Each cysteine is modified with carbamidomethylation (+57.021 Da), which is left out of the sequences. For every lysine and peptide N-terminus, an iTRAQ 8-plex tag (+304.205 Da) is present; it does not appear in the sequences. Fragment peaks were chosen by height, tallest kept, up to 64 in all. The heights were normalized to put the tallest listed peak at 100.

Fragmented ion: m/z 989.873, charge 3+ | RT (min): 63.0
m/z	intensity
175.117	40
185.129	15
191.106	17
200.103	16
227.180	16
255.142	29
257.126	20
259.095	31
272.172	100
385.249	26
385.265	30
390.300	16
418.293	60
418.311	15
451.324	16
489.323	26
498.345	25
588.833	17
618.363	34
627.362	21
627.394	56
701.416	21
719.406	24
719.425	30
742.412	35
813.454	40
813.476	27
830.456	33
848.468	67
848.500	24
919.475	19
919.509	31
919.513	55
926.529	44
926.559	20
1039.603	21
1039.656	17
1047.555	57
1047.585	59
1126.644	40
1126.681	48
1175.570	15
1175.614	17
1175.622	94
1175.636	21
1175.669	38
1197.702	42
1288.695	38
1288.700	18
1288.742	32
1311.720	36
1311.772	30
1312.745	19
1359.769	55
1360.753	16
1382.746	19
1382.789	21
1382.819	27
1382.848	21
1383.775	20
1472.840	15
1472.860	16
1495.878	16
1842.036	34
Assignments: 175.12 = y1 | 272.17 = y2 | 385.25 = y3 | 498.35 = y4 | 627.39 = y5 | 742.41 = y6 | 813.45 = y7 | 926.53 = y8 | 1039.60 = y9 | 1126.64 = y10 | 1197.70 = y11 | 1311.72 = y12 | 1382.75 = y13 | 1175.64 = y22(2+) | 418.29 = b1 | 719.43 = b4 | 848.47 = b5 | 919.51 = b6 | 1047.56 = b7 | 1175.62 = b8 | 1288.70 = b9 | 1359.77 = b10 | 1472.84 = b11 | 1842.04 = b15 | 255.14 = y2-NH3 | 701.42 = b4-H2O | 830.46 = b5-H2O | 390.30 = a1 | 185.13 = internal IA | 200.10 = internal AQ | 257.13 = internal QQ
Suggested sequence: IAETEAQQIALLANASLLADELLPR [very high]
PTMs: only the fixed ones
Chemical formula: C124[13C]7H223N34[15N]O42
Intensity explained: 58%
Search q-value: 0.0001
Precursor neutral mass: 2966.597 Da
Stretches of unproven order: A2-E3

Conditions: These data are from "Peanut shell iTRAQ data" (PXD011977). Sample source (organism): Arachis hypogaea. Sample conditions: run type: fraction series; material: shell; extract: high-pH reversed-phase peptide fraction; itraq channels: mixed treatment conditions. Protease for the digest: trypsin. MS used: TripleTOF 5600.